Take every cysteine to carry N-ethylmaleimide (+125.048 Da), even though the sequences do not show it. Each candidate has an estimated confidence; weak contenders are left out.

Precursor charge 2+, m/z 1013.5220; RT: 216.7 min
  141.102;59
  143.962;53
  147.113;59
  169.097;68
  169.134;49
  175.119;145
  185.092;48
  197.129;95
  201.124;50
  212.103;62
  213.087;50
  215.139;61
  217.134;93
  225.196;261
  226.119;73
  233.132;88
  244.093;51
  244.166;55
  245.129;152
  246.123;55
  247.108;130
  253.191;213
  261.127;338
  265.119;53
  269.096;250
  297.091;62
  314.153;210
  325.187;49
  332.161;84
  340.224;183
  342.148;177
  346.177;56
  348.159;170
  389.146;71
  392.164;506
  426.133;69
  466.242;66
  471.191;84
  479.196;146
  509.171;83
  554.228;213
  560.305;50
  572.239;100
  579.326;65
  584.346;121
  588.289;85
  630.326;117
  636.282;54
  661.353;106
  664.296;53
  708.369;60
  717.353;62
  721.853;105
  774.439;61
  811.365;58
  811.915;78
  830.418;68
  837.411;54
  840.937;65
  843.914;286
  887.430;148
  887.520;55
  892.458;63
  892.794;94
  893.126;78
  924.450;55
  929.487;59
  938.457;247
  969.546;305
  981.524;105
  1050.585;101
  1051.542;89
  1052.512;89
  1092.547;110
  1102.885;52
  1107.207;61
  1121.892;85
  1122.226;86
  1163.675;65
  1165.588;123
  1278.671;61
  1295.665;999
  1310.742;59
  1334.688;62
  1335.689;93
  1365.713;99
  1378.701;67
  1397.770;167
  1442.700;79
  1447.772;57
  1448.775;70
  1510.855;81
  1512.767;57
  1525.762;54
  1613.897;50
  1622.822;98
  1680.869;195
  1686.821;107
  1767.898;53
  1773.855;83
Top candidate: [+26.0157]-LLSPFM[+15.9949]PFITEELYQR
P(correct): 85%
Calculated mass: 2025.0281 Da
Error: +0.6 ppm
Bonds covered: 11 of 15
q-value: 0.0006
Precursor neutral mass: 2025.029 Da
Matched peaks: 175.119 -> y1+, 225.196 -> a2+, 253.191 -> b2+, 332.161 -> int. SPF, 340.224 -> b3+, 392.164 -> int. PFM[+15.9949], 466.242 -> y3+, 479.196 -> int. SPFM[+15.9949], 579.326 -> y4+, 584.346 -> b5+, 636.282 -> int. PFM[+15.9949]PF, 708.369 -> y5+, 721.853 -> y11++, 811.915 -> y13-CH4SO++, 837.411 -> y6+, 843.914 -> y13++, 887.430 -> y14++, 938.457 -> y7+, 981.524 -> prec-CH4SO++, 1051.542 -> y8+, 1295.665 -> y10+, 1378.701 -> y11-CH4SO+, 1442.700 -> y11+, 1525.762 -> y12-CH4SO+, 1622.822 -> y13-CH4SO+, 1686.821 -> y13+, 1773.855 -> y14+

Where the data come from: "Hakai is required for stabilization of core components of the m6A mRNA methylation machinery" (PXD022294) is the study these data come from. Species of origin: Drosophila melanogaster. Sample details: strain: S2R+; material: cells; genotype: control knockdown (lacZ dsRNA). enzyme=trypsin. Peptides were fragmented with HCD and the spectra were recorded on Q Exactive Plus.